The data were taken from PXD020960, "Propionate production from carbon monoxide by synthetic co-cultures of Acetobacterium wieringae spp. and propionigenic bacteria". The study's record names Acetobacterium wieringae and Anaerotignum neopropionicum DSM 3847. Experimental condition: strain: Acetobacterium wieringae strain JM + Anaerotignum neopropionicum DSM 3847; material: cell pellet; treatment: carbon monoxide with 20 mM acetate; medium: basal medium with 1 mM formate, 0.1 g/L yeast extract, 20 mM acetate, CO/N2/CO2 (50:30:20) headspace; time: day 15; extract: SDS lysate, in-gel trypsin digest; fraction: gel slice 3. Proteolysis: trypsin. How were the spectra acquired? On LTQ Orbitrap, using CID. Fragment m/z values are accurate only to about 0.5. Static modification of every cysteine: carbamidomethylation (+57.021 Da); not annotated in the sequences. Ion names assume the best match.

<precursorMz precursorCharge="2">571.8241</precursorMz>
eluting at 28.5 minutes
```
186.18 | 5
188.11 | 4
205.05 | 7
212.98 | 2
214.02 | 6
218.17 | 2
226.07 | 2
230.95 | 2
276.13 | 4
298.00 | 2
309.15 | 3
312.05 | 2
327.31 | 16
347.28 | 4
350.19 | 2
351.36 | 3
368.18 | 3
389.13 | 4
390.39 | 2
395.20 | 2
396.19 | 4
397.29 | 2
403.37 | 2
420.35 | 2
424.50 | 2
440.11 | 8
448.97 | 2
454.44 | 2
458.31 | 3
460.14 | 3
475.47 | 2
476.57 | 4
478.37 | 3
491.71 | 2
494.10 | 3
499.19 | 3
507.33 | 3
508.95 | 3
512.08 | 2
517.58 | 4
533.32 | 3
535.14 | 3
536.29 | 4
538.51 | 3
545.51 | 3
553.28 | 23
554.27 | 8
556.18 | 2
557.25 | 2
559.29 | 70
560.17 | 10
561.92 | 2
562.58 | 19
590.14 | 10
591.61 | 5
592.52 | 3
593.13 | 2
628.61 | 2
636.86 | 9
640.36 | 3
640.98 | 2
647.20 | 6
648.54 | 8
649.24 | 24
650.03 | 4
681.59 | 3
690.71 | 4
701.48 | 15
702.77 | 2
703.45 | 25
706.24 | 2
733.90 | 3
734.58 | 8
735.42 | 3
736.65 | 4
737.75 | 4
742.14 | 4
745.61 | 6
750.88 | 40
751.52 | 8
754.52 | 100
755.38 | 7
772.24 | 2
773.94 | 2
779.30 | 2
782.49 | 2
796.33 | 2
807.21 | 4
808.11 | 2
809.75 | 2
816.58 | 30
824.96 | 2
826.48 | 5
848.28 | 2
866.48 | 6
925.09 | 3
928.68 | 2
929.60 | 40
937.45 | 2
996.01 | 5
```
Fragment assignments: {"347.28": "y3", "590.14": "y5", "703.45": "y6", "816.58": "y7", "929.60": "y8", "214.02": "b2", "327.31": "b3", "440.11": "b4", "553.28": "b5", "309.15": "b3-H2O", "536.29": "b5-NH3", "186.18": "a2", "562.58": "p-H2O 2+", "554.27": "b5 13C"}
Leading candidate: NVLLIDQEAK (firm)
Calculated mass: 1141.6343 Da; Error: -0.6 ppm; Source protein: Ig domain-containing protein (FXB42_10675, A0A5D0WKE1); Position in protein: 230-239; Protein's organism: Acetobacterium wieringae; Observed mass: 1141.634 Da; Stretches of unproven order: N1-V2, D6-Q7, E8-K10